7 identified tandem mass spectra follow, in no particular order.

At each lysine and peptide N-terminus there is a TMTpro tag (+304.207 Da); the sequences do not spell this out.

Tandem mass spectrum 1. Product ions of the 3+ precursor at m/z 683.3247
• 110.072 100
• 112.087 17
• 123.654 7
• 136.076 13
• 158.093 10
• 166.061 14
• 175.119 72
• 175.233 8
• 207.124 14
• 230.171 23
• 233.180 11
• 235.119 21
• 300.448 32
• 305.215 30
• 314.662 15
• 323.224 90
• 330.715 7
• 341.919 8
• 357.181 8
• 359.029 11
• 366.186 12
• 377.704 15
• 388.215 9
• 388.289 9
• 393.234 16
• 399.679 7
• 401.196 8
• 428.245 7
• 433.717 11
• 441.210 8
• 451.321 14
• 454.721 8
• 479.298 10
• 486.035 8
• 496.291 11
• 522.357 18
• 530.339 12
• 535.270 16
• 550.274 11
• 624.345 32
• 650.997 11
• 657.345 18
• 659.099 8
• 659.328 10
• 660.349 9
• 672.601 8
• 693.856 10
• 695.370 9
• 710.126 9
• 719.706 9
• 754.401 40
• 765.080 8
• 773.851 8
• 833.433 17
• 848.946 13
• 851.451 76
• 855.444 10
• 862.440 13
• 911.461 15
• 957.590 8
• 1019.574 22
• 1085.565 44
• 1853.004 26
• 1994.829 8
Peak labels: 110.072 = imm(H), 112.087 = imm(R-NH3), 158.093 = y1-NH3, 175.119 = y1, 305.215 = intact tag, 314.662 = b2^2, 377.704 = y6^2, 530.339 = b2-H3PO4, 550.274 = b7-H3PO4^2, 657.345 = y5, 754.401 = y6, 851.451 = y7, 1085.565 = y9
Proposed peptide: RS[+79.9663]PAS[+79.9663]PHPPPFTHR
ID confidence: fairly confident, 90%
Alternative assignments: -

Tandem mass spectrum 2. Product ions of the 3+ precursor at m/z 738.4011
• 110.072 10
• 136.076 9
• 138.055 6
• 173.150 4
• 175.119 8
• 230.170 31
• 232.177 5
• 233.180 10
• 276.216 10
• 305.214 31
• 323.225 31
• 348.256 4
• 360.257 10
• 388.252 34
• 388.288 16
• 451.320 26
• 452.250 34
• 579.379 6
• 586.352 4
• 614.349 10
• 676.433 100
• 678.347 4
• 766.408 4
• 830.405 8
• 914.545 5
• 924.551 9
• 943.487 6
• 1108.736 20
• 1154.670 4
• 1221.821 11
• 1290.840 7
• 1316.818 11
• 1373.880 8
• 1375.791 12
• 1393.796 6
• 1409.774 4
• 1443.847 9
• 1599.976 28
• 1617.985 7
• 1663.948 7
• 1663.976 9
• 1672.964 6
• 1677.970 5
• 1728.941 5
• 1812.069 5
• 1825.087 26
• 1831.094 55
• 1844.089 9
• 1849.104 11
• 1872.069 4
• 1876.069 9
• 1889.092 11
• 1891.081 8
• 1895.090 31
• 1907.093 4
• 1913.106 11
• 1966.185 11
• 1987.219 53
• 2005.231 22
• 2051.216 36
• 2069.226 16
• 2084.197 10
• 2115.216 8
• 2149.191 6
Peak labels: 305.214 = intact tag, 451.320 = y1, 452.250 = b1, 579.379 = y2, 614.349 = b3-CH4SO, 676.433 = y3, 678.347 = b3, 1108.736 = y4, 1221.821 = y5, 1290.840 = y6-H3PO4, 1663.976 = y9-H3PO4
Proposed peptide: M[+15.9949]PEM[+15.9949]S[+79.9663]IKPQK
ID confidence: confident, 99%
Alternative assignments: -

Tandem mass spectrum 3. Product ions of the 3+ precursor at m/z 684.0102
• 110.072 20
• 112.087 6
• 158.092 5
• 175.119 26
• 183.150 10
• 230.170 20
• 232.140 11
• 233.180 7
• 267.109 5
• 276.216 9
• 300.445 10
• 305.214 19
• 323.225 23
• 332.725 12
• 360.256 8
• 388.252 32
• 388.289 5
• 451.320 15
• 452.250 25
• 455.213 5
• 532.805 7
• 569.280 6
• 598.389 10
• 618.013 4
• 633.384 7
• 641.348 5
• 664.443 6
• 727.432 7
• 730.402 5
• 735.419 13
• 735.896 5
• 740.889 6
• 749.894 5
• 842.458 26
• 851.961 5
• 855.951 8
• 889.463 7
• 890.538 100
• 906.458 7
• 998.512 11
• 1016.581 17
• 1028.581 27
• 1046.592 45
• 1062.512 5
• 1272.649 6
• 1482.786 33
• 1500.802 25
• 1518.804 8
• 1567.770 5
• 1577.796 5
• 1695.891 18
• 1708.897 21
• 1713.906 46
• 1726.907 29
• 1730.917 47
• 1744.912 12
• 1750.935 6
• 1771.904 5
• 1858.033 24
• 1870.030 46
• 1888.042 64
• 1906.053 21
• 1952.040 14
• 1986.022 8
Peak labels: 112.087 = imm(R-NH3), 158.092 = y1-NH3, 175.119 = y1, 232.140 = y2, 305.214 = intact tag, 332.725 = y3^2, 452.250 = b1, 455.213 = PIED internal, 598.389 = b3-CH4SO, 664.443 = y3, 727.432 = b4-CH4SO, 842.458 = b5-CH4SO, 889.463 = b11-H3PO4^2, 890.538 = y5, 906.458 = b5, 1046.592 = y7-H3PO4, 1062.512 = b7-H3PO4, 1500.802 = y11-H3PO4
Proposed peptide: M[+15.9949]PIEDSS[+79.9663]PEKGR
ID confidence: fairly confident, 85%
Alternative assignments: M[+15.9949]PIEDS[+79.9663]SPEKGR (doubtful, 10%)
The fragments leave the site open.

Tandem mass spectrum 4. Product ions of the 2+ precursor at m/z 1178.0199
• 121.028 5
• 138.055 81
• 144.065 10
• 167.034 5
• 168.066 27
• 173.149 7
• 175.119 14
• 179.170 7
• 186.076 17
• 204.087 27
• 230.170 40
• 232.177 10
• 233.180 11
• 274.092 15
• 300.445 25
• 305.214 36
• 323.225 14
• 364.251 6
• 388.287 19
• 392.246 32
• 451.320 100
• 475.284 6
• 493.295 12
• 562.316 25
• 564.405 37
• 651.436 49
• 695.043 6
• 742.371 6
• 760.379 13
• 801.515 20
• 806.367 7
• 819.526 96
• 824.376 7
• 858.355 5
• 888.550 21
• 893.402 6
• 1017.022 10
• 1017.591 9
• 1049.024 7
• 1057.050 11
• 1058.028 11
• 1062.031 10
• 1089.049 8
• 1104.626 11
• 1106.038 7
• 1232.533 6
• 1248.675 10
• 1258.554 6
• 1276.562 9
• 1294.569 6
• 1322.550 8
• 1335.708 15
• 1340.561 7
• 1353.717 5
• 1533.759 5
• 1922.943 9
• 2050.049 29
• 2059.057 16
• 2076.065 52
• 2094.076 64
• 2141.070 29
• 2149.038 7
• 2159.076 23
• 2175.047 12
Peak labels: 305.214 = intact tag, 364.251 = a1, 392.246 = b1, 451.320 = y1, 475.284 = b2-H2O, 493.295 = b2, 562.316 = b3-H3PO4, 564.405 = y2, 651.436 = y3, 801.515 = y5-H2O, 819.526 = y5, 824.376 = b5-H3PO4, 858.355 = b5-CH4SO, 888.550 = y6-H3PO4, 1017.591 = y7-H3PO4, 1104.626 = y8-H3PO4, 1248.675 = y10-H3PO4, 1335.708 = y11-H3PO4
Proposed peptide: STS[+79.9663]M[+15.9949]DSGSSES[+79.9663]PASLK
ID confidence: fairly confident, 95%
Alternative assignments: -

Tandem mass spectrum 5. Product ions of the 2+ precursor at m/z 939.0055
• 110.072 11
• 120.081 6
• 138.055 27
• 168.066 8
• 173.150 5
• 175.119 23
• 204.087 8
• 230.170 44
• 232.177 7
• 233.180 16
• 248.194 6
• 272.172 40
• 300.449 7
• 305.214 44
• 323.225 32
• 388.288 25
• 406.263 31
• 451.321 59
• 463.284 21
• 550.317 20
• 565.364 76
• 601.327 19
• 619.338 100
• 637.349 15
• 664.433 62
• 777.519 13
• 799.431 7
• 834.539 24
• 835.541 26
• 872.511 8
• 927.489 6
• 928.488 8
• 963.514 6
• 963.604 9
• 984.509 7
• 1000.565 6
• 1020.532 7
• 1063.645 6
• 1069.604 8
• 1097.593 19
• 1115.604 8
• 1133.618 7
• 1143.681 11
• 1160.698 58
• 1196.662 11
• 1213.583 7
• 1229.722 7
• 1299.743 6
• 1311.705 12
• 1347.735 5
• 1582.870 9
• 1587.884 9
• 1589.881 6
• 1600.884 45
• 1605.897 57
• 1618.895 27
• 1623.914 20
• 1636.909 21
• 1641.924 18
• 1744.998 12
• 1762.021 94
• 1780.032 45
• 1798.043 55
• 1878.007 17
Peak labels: 305.214 = intact tag, 406.263 = b1, 451.321 = y1, 463.284 = b2, 550.317 = b3, 565.364 = y2, 619.338 = b4-H3PO4, 664.433 = y3, 777.519 = y4, 834.539 = y5, 835.541 = y5 iso1, 1063.645 = y7, 1115.604 = b9-H3PO4, 1143.681 = y8-NH3, 1160.698 = y8, 1213.583 = b9, 1229.722 = y9-H3PO4
Proposed peptide: TGSS[+79.9663]PTQGIVNK
ID confidence: confident, 98%
Alternative assignments: -

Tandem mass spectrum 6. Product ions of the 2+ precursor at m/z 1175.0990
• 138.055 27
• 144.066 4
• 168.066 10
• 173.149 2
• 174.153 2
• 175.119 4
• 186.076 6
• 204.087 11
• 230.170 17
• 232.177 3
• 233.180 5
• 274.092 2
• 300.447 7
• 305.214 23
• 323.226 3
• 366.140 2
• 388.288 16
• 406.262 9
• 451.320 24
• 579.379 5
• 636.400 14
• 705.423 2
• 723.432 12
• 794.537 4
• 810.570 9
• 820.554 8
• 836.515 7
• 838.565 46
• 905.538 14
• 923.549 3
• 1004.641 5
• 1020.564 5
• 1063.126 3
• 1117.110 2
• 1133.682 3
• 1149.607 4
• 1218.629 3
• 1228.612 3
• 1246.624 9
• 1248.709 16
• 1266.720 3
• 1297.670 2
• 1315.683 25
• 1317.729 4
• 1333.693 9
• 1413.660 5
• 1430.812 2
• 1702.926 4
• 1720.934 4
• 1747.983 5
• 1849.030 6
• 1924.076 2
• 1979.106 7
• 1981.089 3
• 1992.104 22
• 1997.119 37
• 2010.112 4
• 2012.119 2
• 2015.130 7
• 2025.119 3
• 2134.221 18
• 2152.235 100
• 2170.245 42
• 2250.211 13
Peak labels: 305.214 = intact tag, 406.262 = b1, 451.320 = y1, 579.379 = y2, 636.400 = y3, 705.423 = y4-H2O, 723.432 = y4, 810.570 = a2, 820.554 = b2-H2O, 836.515 = y5, 838.565 = b2, 905.538 = y6-H3PO4, 1004.641 = b4-H3PO4, 1020.564 = y7-H3PO4, 1133.682 = b5-H3PO4, 1149.607 = y8-H3PO4, 1248.709 = b6-H3PO4, 1413.660 = y10-H3PO4
Proposed peptide: TKPS[+79.9663]EDS[+79.9663]LSGQK
ID confidence: confident, 99%
Alternative assignments: -

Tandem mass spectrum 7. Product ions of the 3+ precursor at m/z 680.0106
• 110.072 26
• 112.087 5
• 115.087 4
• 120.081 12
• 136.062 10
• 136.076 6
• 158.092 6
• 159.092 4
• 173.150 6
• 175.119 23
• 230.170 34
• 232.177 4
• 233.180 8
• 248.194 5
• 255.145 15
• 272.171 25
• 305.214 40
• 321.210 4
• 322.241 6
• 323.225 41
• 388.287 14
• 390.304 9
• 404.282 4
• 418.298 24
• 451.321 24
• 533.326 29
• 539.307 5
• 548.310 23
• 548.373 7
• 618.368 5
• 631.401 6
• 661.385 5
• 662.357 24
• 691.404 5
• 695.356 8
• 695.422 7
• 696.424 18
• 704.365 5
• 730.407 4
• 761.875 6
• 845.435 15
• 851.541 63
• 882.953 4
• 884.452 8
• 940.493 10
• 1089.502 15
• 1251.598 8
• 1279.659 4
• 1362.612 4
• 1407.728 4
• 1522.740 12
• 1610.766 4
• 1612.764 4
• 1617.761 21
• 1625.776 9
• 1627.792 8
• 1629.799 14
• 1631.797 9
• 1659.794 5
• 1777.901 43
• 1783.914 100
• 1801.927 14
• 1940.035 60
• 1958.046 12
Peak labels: 112.087 = imm(R-NH3), 120.081 = imm(F), 158.092 = y1-NH3, 175.119 = y1, 255.145 = y2-NH3, 272.171 = y2, 305.214 = intact tag, 390.304 = a1, 418.298 = b1, 533.326 = b2, 539.307 = y6-H2O^2, 548.310 = y6^2, 661.385 = b3, 704.365 = y9-H3PO4^2, 730.407 = b4-H3PO4, 761.875 = y10-H3PO4^2, 845.435 = b5-H3PO4, 851.541 = y4, 1089.502 = b7-H3PO4, 1279.659 = y8-H3PO4, 1407.728 = y9-H3PO4, 1522.740 = y10-H3PO4
Proposed peptide: LDQS[+79.9663]DEDFKPR
ID confidence: confident, 99%
Alternative assignments: -

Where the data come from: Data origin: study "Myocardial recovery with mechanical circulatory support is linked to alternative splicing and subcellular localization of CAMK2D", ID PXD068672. The sample derives from Homo sapiens. Proteins were digested with trypsin. The instrument used was Q Exactive HF-X. Peaks come from MaxQuant's processed lists, in which most multiply charged fragments are given as 1+.